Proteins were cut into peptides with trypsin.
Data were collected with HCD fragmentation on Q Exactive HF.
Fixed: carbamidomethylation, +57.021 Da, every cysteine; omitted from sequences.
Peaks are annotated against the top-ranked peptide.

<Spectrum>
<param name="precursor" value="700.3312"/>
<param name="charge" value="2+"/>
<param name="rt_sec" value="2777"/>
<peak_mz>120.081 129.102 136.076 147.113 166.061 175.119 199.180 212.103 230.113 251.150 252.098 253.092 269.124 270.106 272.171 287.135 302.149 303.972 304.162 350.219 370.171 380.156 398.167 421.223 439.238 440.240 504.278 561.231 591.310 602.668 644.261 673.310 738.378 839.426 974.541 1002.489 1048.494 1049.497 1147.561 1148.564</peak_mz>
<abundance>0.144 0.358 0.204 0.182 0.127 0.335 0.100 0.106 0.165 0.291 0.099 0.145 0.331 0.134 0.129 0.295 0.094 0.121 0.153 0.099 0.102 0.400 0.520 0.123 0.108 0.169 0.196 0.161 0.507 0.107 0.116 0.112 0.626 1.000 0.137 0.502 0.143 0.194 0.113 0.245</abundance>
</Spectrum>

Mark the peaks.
{"y1 +R": 175.119, "y2 +E": 304.162, "y4 +SI": 504.278, "y5 +S": 591.310, "y6 +F": 738.378, "y7 +T": 839.426, "y8 +Y": 1002.489, "b3 +[-17.0265]-QGT": 270.106, "b4 +Q": 398.167, "b5 +Y": 561.231, "y2-NH3": 287.135, "b3-H2O": 252.098, "b4-H2O": 380.156, "b6-H2O": 644.261, "a4": 370.171, "internal-TQ-H2O": 212.103, "internal-TQ": 230.113, "immonium F": 120.081, "immonium Y": 136.076}

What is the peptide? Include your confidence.
[-17.0265]-QGTQYTFSSIER (0.99)

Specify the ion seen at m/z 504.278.
The m/z 504.278 peak is y4, meaning the last 4 residues (SIER), charge 1+.